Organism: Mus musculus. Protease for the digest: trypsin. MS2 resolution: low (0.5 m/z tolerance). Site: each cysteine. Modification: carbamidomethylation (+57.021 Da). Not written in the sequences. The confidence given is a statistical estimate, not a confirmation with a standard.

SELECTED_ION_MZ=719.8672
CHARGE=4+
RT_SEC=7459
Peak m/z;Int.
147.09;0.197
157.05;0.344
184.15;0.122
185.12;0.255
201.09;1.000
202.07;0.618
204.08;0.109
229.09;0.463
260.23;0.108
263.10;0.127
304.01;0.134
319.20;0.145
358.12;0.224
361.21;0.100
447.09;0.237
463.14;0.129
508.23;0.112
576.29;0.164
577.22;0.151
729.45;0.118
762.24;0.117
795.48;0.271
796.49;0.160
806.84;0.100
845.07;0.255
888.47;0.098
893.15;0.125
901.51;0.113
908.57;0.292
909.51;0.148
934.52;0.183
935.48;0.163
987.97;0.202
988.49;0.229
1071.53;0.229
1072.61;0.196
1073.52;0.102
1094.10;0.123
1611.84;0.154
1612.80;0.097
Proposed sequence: SNFDLNPDLHLPAENKYIATDFTLK
Probability correct: 90%
Also possible: n/a
Elemental formula: C131H198N32O41; Calculated monoisotopic mass: 2875.4392 Da; Precursor mass error: +0.2 ppm; Intensity explained: 36%; Bond coverage: 9 of 24; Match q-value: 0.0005; Organism: Mus musculus; Order not shown by the fragments: S1-N6, P7-D8, L9-K16, A19-D21
Labelled peaks:
ion	m/z
y1	147.09
b2-H2O	184.15
b2-NH3	185.12
y2	260.23
y3	361.21
b4-NH3	447.09
y4	508.23
y19+++	729.45
y7	795.48
y7 M+1	796.49
y8	908.57
y8 M+1	909.51
y17++	987.97
a9	988.49
y9	1071.53
y9 M+1	1072.61